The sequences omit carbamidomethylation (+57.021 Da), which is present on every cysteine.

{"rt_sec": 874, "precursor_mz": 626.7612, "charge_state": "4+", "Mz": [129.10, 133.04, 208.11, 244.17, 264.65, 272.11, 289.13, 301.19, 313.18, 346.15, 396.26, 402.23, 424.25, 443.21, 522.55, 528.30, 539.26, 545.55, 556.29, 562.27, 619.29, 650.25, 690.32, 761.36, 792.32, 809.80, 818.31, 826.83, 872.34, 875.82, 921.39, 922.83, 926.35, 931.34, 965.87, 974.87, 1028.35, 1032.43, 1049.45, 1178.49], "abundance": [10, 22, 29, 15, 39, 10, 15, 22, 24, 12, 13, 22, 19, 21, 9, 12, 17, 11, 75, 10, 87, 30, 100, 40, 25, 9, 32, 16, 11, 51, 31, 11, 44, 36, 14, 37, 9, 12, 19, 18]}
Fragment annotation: 244.17 = y2 +PK | 301.19 = y3 +G | 402.23 = y4 +T | 562.27 = y5 +C | 619.29 = y6 +G | 690.32 = y7 +A | 761.36 = y8 +A | 921.39 = y9 +C | 1049.45 = y10 +Q | 1178.49 = y11 +E | 818.31 = y14²⁺ +CCH | 875.82 = y15²⁺ +D | 926.35 = y16²⁺ +T | 974.87 = y17²⁺ +P | 650.25 = y17³⁺ | 289.13 = b2 +CK | 346.15 = b3 +G | 443.21 = b4 +P | 556.29 = b5 +L | 792.32 = b13²⁺ | 872.34 = b14²⁺ +C | 129.10 = y1-H2O | 1032.43 = y10-NH3 | 809.80 = y14-NH3²⁺ | 965.87 = y17-H2O²⁺ | 272.11 = b2-NH3 | 539.26 = b5-NH3 | 133.04 = a1 | 528.30 = a5 | 396.26 = int(KGPL)
Interpretation: CKGPLPTDCCHEQCAAGCTGPK
Match probability: 0.99
Modifications: only the fixed ones | Error: -0.6 ppm | Share of listed intensity explained: 80% | Bond coverage: 17 of 21 | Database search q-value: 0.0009 | Species: Homo sapiens | Precursor neutral mass: 2503.016 Da | Order taken from the database: C1-K2, C9-H11, P21-K22

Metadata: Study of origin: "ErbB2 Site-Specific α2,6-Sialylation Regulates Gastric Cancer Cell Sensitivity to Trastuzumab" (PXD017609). Organism(s): Homo sapiens. Conditions of this sample: material: ErbB2 immunoprecipitate, gel band. The sample was digested using trypsin. Instrument and fragmentation method: Orbitrap Fusion, HCD.